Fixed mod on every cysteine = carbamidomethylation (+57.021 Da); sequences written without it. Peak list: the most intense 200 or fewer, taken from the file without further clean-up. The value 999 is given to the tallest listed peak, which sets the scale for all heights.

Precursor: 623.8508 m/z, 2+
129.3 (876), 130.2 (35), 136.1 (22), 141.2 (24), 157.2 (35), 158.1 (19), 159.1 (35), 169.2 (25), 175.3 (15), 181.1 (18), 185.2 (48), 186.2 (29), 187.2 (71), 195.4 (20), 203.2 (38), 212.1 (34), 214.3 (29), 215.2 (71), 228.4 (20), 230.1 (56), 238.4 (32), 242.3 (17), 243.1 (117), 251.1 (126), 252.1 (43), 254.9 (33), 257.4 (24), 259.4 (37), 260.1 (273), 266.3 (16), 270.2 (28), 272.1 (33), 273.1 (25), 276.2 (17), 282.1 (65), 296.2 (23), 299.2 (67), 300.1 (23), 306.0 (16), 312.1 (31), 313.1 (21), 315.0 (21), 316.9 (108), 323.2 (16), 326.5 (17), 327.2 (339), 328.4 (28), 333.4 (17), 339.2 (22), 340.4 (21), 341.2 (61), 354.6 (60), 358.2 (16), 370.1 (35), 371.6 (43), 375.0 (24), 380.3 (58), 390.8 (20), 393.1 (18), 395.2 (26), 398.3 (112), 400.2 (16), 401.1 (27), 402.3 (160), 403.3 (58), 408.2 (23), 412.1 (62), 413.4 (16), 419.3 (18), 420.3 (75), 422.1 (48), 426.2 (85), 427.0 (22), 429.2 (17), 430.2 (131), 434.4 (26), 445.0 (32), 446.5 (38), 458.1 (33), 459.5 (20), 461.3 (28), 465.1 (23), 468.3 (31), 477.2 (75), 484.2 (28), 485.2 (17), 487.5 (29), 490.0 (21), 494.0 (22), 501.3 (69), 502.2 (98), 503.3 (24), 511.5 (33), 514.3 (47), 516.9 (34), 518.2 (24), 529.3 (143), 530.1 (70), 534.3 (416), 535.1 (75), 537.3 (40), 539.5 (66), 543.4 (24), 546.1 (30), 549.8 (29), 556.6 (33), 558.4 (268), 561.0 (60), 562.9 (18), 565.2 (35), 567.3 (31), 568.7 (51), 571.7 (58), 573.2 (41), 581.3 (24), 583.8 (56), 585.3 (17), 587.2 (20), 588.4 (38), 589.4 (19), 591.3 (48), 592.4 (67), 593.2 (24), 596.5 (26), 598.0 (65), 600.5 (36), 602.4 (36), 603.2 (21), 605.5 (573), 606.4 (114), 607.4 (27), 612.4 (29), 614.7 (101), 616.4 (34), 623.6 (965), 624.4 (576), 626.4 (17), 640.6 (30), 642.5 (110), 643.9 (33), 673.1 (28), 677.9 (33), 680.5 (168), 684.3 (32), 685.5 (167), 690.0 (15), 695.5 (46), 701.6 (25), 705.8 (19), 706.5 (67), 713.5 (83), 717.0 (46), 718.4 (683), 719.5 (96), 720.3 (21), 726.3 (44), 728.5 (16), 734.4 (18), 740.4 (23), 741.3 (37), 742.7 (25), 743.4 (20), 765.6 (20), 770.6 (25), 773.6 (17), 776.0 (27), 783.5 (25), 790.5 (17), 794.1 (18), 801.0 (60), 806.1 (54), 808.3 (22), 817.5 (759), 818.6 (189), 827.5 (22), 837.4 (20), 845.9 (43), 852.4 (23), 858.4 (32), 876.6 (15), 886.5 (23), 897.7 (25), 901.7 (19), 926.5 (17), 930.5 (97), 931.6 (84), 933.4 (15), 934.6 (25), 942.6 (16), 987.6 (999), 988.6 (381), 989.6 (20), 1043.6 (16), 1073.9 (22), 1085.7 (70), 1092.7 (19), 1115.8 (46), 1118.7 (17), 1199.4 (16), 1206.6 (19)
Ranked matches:
1. MKGIVLAGGSGTR [99%]
Modified residues: none
Molecular formula: C52H95N17O16S
Theoretical neutral mass: 1245.6863 Da
Mass error: +0.6 ppm
Share of listed intensity explained: 42%
Backbone bonds with an ion: 9 of 12
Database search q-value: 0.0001
Residues the ladder does not order: S10-R13
Fragment annotation: {"987.6": "y11", "817.5": "y9", "718.4": "y8", "605.5": "y7", "534.3": "y6", "988.6": "y11 M+1", "260.1": "b2", "558.4": "y12 2+", "818.6": "y9 M+1", "685.5": "a7", "402.3": "a4", "529.3": "b5", "430.2": "b4", "243.1": "b2-NH3", "606.4": "y7 M+1", "642.5": "b6", "614.7": "precursor-H2O 2+", "930.5": "y10", "719.5": "y8 M+1", "713.5": "b7", "477.2": "y5", "535.1": "y6 M+1", "420.3": "y4", "501.3": "a5", "299.2": "b3-H2O", "695.5": "b7-H2O", "827.5": "b9"}

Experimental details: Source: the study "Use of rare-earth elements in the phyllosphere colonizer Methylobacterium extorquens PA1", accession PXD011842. The biological source of the sample is Methylorubrum extorquens PA1. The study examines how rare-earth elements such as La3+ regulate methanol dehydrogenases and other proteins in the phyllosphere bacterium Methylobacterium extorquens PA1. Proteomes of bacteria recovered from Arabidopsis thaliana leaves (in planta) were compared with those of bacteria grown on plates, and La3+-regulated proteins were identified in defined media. Conditions of this sample: strain: PA1; material: bacterial cells. Digestion protease: trypsin. Tandem mass spectra were obtained on Orbitrap Fusion by means of HCD fragmentation. Expect fragment mass errors of up to 0.5 m/z.